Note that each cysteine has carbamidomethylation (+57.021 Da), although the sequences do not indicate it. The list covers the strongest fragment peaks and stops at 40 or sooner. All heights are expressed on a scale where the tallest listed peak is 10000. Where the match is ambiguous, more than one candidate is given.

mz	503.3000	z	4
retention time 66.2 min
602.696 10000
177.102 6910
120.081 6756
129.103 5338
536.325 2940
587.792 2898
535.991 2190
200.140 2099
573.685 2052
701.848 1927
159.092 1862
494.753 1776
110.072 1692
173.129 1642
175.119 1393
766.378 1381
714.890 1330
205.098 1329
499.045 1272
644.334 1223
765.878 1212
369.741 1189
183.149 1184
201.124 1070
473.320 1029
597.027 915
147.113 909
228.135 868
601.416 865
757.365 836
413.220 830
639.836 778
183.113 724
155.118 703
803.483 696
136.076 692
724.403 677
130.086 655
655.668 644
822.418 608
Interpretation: GFSLEELRVAGIHKKVAR
Assignment confidence: fairly high, 90%
Competing matches: none close
Modifications: none | Chemical formula: C90H152N28O24 | Calculated monoisotopic mass: 2009.1534 Da | Error: +8.7 ppm | Share of listed intensity explained: 59% | Bond coverage: 7 of 17 | Precursor neutral mass: 2009.171 Da | Order not fixed by the main ion series: G1-F2, E5-I12, K15-A17
Fragment assignments: 110.072 Imm-H | 120.081 Imm-F | 173.129 int SL-28 | 175.119 y1 | 177.102 a2 | 183.113 int SL-18 | 201.124 int SL | 205.098 b2 | 228.135 int VAG | 369.741 y6(2+) | 473.320 y4 | 499.045 parent-17(4+) | 535.991 y14(3+) | 536.325 y14(3+)+i | 573.685 y15(3+) | 601.416 y5 | 602.696 y16(3+) | 803.483 y14(2+)

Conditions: Organism(s): Homo sapiens. Experimental condition: strain: K562; material: cytoplasmic fraction; extract: total protein; method: nanoLC-MS/MS Q Exactive Plus, data-dependent; fraction: unfractionated. Enzymatic digestion was performed using trypsin. The spectra were recorded with HCD fragmentation.